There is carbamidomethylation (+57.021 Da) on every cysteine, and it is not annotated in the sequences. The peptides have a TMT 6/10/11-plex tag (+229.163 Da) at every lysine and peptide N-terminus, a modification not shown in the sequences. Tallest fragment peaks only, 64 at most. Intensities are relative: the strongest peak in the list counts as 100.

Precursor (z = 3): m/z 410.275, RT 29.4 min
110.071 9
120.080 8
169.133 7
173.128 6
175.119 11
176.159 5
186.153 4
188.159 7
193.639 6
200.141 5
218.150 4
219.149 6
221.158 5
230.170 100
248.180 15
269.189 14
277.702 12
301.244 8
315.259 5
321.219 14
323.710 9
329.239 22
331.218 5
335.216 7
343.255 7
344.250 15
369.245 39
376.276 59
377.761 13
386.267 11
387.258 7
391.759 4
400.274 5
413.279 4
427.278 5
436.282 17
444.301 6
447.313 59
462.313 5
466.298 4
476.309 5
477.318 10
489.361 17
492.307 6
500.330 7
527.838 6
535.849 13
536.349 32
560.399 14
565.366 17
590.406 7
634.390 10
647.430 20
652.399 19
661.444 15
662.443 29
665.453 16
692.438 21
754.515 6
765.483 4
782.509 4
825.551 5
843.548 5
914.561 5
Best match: RPVSLAK
Chance of being right: 0.50
Close rivals: RPVSIAK, 0.50
These differ only by I and L, which have the same mass.
Peak annotations for the first candidate:
193.639,b1^2
230.170,cleaved tag
335.216,b4^2
376.276,y1
386.267,b1
391.759,b5^2
413.279,y6-18^2
427.278,b6^2
447.313,y2
466.298,b2-17
560.399,y3
565.366,b3-17
647.430,y4
652.399,b4-17
754.515,a5
765.483,b5-17
782.509,b5
843.548,y6

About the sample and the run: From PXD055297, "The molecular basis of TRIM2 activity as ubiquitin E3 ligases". Species in the dataset: Homo sapiens and Mus musculus. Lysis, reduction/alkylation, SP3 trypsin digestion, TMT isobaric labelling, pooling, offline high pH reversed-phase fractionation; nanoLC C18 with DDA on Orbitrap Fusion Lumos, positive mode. Experimental condition: method: TMT isobaric labelling, high pH reversed-phase fractionation, nanoLC-MS/MS DDA; fraction: fraction 3. Cleaved with trypsin. Fragmentation used: HCD.